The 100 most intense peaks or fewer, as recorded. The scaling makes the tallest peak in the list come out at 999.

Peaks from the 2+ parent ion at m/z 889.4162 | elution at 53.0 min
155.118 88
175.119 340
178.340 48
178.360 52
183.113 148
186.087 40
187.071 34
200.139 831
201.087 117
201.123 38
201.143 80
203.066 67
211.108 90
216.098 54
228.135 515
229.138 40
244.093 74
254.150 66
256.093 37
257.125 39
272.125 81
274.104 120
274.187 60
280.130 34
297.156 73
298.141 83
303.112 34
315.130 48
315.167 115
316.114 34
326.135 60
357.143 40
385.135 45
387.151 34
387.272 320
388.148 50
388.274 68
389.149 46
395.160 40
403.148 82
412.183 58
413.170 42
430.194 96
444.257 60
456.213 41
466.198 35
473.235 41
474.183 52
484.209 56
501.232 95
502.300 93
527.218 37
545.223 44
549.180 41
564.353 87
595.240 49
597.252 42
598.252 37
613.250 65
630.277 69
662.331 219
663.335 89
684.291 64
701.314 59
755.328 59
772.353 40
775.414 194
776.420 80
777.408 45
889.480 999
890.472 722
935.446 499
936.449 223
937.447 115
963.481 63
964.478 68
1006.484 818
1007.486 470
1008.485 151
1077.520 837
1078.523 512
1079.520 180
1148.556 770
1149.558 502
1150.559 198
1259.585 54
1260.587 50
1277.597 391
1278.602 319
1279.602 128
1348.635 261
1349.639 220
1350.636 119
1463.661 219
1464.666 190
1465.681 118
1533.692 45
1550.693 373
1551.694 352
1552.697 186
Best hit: NLSDAEAAAC[Carbamidomethyl]LC[Carbamidomethyl]DLVR
Match confidence: 99%
Close rivals: none
PTMs: carbamidomethylation on C10 and carbamidomethylation on C12; Theoretical neutral mass: 1776.8135 Da; Bond coverage: 14 of 15; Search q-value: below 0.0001; Residues the ladder does not order: N1-L2
Fragment assignments: 175.119 y1+; 183.113 int LS-H2O; 187.071 int DA; 200.139 a2+; 201.087 int AE; 201.123 int LS; 201.143 a2+ isotope; 203.066 int SD; 211.108 b2-NH3+; 228.135 b2+; 229.138 b2+ isotope; 256.093 int SDA-H2O; 272.125 int AEA; 274.104 int SDA; 274.187 y2+; 297.156 b3-H2O+; 298.141 b3-NH3+; 303.112 int AAC[Carbamidomethyl]; 315.167 b3+; 316.114 int DAE; 387.151 int DAEA; 387.272 y3+; 388.274 y3+ isotope; 389.149 int LC[Carbamidomethyl]D; 403.148 int SDAE; 412.183 b4-H2O+; 413.170 b4-NH3+; 430.194 b4+; 473.235 a5+; 484.209 b5-NH3+; 501.232 b5+; 502.300 y4+; 549.180 int C[Carbamidomethyl]LC[Carbamidomethyl]D; 613.250 b6-NH3+; 630.277 b6+; 662.331 y5+; 663.335 y5+ isotope; 684.291 b7-NH3+; 701.314 b7+; 755.328 b8-NH3+; 772.353 b8+; 775.414 y6+; 776.420 y6+ isotope; 935.446 y7+; 936.449 y7+ isotope; 937.447 y7+ 2nd isotope; 1006.484 y8+; 1007.486 y8+ isotope; 1008.485 y8+ 2nd isotope; 1077.520 y9+; 1078.523 y9+ isotope; 1079.520 y9+ 2nd isotope; 1148.556 y10+; 1149.558 y10+ isotope; 1150.559 y10+ 2nd isotope; 1259.585 y11-H2O+; 1260.587 y11-H2O+ isotope; 1277.597 y11+; 1278.602 y11+ isotope; 1279.602 y11+ 2nd isotope; 1348.635 y12+; 1349.639 y12+ isotope; 1350.636 y12+ 2nd isotope; 1463.661 y13+; 1464.666 y13+ isotope; 1465.681 y13+ 2nd isotope; 1550.693 y14+; 1551.694 y14+ isotope; 1552.697 y14+ 2nd isotope

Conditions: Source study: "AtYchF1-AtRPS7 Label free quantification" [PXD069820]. Taxonomy: Arabidopsis thaliana. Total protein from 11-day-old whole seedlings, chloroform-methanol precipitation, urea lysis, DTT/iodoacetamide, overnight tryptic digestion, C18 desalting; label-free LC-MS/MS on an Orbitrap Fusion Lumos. Proteolytic enzyme: trypsin. How were the spectra acquired? On Orbitrap Fusion Lumos, using HCD.